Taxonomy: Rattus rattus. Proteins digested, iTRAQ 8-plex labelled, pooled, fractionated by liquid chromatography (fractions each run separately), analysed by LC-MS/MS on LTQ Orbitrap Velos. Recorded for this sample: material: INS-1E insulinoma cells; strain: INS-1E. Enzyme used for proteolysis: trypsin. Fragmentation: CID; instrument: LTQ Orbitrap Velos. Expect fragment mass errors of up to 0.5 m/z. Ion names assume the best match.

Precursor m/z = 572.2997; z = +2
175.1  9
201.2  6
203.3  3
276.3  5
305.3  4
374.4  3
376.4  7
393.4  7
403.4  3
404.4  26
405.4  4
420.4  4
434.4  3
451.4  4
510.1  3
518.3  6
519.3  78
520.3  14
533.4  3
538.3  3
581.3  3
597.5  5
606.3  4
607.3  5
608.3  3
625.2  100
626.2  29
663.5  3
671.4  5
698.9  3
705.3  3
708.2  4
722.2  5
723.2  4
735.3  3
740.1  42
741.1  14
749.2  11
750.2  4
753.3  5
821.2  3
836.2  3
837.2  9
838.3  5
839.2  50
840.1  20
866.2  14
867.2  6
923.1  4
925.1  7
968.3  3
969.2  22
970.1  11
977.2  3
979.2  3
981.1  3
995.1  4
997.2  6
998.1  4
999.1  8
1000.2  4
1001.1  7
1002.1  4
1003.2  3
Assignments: 175.1: y1; 538.3: y4; 625.2: y5; 740.1: y6; 404.4: b1; 519.3: b2; 606.3: b3; 753.3: b4; 969.2: b6; 607.3: y5-H2O; 405.4: b1 M+1; 520.3: b2 M+1; 626.2: y5 M+1; 741.1: y6 M+1; 970.1: b6 M+1
Candidate peptides:
1. [iTRAQ8plex]-VDSFTDR (prob. 98%)
Molecular formula: C42[13C]7H78N13[15N]O17
Theoretical neutral mass: 1142.5875 Da
Error: -2.3 ppm
Bond coverage: 5 of 6
Stretches of unproven order: T5-D6